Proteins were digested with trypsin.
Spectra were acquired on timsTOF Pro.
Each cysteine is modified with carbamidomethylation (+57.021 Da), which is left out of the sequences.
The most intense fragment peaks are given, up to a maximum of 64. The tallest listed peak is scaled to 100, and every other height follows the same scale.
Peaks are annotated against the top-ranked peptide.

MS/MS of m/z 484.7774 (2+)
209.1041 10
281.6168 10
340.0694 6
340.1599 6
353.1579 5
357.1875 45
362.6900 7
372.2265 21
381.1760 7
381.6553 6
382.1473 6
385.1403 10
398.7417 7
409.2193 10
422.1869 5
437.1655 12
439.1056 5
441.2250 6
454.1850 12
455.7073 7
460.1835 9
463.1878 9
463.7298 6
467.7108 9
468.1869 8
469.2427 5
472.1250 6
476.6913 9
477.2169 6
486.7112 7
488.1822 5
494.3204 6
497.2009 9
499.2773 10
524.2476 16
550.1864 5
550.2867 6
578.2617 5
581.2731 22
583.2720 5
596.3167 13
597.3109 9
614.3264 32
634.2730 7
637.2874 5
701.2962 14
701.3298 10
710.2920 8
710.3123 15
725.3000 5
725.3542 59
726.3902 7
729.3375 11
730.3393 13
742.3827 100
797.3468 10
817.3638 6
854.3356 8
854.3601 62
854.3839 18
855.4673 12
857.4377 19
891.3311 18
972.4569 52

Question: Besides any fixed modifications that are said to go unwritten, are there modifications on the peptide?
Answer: No modification to report.

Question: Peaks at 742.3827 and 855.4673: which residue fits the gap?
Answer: The two peaks differ by 113.0846; this matches leucine or isoleucine (L/I), residue mass 113.0841.

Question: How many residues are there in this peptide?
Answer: A total of 9 residues.

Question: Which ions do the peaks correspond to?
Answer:
mz,ion
340.1599,int QNP
372.2265,y4
469.2427,y5-NH3
597.3109,y6-NH3
614.3264,y6
725.3542,y7-NH3
742.3827,y7
855.4673,y8

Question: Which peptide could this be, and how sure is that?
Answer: LLQQNPGAK (98%)

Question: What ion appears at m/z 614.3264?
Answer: m/z 614.3264: y6, the last 6 residues (QNPGAK), charge 1+.

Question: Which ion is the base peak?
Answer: m/z 742.3827 is labelled y7, which refers to the last 7 residues (QQNPGAK), charge 1+.

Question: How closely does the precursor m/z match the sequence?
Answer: The computed m/z is 484.7798; the error is therefore -5.0 ppm.